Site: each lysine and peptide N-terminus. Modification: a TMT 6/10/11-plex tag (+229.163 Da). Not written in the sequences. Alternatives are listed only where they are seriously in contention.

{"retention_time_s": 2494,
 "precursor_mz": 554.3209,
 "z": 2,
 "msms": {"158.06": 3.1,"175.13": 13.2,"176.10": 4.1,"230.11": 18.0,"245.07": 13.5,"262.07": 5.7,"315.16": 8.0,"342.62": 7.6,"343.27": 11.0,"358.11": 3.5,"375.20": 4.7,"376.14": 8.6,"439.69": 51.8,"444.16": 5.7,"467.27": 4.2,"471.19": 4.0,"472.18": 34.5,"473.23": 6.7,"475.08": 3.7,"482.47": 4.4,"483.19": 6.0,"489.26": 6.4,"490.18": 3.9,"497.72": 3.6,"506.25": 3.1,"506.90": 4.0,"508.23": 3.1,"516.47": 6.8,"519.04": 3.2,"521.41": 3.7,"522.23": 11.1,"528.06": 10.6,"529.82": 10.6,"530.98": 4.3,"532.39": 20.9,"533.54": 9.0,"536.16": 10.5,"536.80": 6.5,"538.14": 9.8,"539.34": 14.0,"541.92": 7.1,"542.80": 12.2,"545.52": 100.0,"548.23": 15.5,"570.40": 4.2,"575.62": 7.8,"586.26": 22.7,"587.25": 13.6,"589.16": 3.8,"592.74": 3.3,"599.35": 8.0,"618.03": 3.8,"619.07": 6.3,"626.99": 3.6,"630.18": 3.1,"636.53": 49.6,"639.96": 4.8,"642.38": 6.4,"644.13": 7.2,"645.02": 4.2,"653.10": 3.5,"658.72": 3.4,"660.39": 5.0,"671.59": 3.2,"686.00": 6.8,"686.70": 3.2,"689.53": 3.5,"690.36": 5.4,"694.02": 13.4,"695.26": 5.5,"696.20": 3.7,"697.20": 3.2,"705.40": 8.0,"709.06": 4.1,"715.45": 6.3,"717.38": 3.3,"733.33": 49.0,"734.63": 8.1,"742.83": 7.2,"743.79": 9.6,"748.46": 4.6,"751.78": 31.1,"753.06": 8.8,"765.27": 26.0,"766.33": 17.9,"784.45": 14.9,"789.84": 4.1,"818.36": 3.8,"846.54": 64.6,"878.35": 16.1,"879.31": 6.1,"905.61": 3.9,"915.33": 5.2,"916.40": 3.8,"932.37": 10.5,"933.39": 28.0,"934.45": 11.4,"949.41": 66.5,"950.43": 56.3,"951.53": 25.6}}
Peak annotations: 175.13 -> y1+ +R | 262.07 -> y2+ +S | 375.20 -> y3+ +L | 522.23 -> y4+ +F | 636.53 -> y5+ +N | 765.27 -> y6+ +E | 343.27 -> b1+ +L | 472.18 -> b2+ +E | 586.26 -> b3+ +N | 733.33 -> b4+ +F | 846.54 -> b5+ +L | 933.39 -> b6+ +S | 158.06 -> y1-NH3+ | 245.07 -> y2-NH3+ | 358.11 -> y3-NH3+ | 315.16 -> a1+ | 444.16 -> a2+ | 545.52 -> p-H2O++ | 473.23 -> b2+ isotope | 934.45 -> b6+ isotope
Possible peptides:
- LENFLSR, almost certain, 99%
Formula: C47[13C]4H83N12[15N]O14
Calculated monoisotopic mass: 1106.6287 Da
Backbone bonds with an ion: 6 of 6
Order not shown by the fragments: none

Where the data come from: The biological source of the sample is Homo sapiens. Sample conditions: material: nuclear lysate; extract: streptavidin enrichment of biotin-tagged chromatin proteins. Proteins were proteolysed with trypsin. The instrument was LTQ Orbitrap, and the fragmentation method was CID. MS2 resolution: low (0.5 m/z tolerance).